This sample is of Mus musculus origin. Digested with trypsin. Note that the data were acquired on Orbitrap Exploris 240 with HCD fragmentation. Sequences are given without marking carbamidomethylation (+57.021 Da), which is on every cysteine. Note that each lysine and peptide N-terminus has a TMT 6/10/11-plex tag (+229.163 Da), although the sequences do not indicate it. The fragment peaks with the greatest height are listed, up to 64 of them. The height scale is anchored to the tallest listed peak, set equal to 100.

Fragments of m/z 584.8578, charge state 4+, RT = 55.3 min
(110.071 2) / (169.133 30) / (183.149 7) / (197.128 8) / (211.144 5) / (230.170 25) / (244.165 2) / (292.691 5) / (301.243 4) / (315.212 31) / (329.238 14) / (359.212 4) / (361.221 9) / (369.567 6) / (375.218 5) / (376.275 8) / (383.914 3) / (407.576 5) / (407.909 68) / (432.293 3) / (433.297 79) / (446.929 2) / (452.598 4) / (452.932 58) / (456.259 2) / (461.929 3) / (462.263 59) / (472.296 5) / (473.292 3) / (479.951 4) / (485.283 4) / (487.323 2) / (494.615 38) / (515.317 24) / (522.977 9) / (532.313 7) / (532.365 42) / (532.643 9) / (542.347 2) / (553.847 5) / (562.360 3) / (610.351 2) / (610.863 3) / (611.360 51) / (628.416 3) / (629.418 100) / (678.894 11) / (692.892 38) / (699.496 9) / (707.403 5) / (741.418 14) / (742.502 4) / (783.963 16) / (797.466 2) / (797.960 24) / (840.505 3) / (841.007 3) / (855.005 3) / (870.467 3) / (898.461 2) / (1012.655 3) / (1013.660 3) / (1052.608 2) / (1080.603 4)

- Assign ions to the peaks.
  y1+ (376.275) | y2+ (433.297) | y3+ (532.365) | y4+ (629.418) | y4++ (315.212) | y5+ (742.502) | b1+ (329.238) | b2+ (515.317) | b4++ (375.218) | b5++ (553.847) | b5+++ (369.567) | b6++ (611.360) | b6+++ (407.909) | b7++ (692.892) | b7+++ (462.263) | b8++ (741.418) | b8+++ (494.615) | b9++ (797.960) | b9+++ (532.313) | a1+ (301.243) | a2+ (487.323) | internal PV-CO (169.133) | internal PL-CO (183.149) | internal PV (197.128) | internal PL (211.144) | internal KD (473.292) | internal HKD (610.351) | internal PHKD (707.403) | internal PHKDY (870.467) | H immonium (110.071) | tag ion (230.170) | b9+++ isotope (532.643)

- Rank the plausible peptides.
  1. VWPHKDYPLIPVGK (0.99)

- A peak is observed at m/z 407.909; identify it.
  Ion: b6+++. m/z: 407.909. Corresponds to the first 6 residues (VWPHKD), charge 3+.

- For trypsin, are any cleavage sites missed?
  1, located after K5.

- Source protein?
  Catalase (Cat, P24270), residues 302 to 315.